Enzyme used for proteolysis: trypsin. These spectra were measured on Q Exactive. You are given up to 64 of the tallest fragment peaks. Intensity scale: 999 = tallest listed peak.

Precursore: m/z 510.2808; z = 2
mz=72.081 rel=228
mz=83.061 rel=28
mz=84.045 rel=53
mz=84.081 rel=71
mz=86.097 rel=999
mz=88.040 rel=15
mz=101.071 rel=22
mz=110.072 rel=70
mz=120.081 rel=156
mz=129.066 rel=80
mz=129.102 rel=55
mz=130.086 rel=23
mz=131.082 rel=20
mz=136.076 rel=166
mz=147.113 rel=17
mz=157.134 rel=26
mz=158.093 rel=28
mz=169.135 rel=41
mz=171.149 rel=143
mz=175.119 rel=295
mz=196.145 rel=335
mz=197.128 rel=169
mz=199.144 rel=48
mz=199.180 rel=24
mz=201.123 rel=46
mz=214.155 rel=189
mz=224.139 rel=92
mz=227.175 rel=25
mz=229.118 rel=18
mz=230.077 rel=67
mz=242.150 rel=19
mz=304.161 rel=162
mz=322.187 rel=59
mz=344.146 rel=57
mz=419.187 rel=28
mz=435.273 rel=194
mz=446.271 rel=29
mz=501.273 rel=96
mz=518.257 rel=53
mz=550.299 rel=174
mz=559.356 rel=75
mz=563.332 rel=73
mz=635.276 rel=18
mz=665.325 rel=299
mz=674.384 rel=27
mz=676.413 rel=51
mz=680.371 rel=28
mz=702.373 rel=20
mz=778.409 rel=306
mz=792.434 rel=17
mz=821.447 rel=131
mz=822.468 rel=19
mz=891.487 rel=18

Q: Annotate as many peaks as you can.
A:
y1: 175.12
y2: 322.19
y3: 435.27
y4: 550.30
y5: 665.33
y6: 778.41
y7: 891.49
b2: 242.15
y1-NH3: 158.09
b2-H2O: 224.14
a1: 101.07
a2: 214.16
precursor-H2O++: 501.27
II-CO internal: 199.18
ID-CO internal: 201.12
II internal: 227.18
ID internal: 229.12
IDD internal: 344.15
immonium Q-NH3: 84.05
immonium L/I: 86.10
immonium D: 88.04
immonium F: 120.08

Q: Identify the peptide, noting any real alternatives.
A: {"QIIDDIFR": 0.99}

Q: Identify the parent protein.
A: Poly [ADP-ribose] polymerase 12 (DPMN_076555, A0A9D4BQM2), residues 1207 to 1214; the same sequence is also encoded elsewhere (other genes: 1).

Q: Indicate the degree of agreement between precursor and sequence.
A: Error in ppm: +2.3 (calculated m/z 510.2796).

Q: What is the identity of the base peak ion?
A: The annotation at m/z 86.097 is immonium L/I, which stands for the immonium ion of leucine or isoleucine.

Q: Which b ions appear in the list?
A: b2.